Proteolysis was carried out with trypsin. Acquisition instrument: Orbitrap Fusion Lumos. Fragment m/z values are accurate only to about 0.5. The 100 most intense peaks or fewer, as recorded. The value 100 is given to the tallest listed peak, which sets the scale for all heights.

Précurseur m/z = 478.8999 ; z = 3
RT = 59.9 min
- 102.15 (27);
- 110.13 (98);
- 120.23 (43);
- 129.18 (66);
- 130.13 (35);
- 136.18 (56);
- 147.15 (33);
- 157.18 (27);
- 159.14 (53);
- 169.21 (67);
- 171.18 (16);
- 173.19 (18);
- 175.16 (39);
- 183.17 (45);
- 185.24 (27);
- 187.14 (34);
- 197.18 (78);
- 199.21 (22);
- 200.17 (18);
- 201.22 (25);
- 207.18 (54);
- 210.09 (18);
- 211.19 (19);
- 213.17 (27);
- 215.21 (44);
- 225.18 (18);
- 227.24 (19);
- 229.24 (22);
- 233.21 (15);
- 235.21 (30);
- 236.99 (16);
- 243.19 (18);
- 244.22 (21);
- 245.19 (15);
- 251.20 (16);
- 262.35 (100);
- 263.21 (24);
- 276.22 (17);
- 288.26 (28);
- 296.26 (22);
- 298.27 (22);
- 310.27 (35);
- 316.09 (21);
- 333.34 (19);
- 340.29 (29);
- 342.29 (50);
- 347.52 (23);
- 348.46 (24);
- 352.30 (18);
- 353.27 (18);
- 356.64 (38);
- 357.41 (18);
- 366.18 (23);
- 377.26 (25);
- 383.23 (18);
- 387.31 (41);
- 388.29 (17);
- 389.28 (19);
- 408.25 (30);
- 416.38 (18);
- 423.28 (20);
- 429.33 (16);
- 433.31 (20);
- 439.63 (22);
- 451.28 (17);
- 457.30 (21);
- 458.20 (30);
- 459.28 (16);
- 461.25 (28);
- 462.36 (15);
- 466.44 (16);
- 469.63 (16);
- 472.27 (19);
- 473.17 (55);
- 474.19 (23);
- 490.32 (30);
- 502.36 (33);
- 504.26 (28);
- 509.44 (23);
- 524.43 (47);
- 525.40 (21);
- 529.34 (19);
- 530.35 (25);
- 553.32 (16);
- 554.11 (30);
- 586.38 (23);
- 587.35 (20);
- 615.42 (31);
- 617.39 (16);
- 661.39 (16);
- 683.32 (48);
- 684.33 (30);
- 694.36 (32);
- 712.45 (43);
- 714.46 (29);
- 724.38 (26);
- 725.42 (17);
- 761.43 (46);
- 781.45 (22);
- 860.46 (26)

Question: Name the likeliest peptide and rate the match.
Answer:
#1 ELDAQPSGFLDSR, 99%

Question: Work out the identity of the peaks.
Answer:
102.15  a1+
120.23  imm(F)
175.16  y1+
215.21  a2+
243.19  b2+
262.35  y2+
377.26  y3+
429.33  b4+
439.63  y8++
490.32  y4+
694.36  y6+
781.45  y7+

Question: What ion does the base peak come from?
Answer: m/z 262.35 is y2+: the last 2 residues (SR), charge 1+.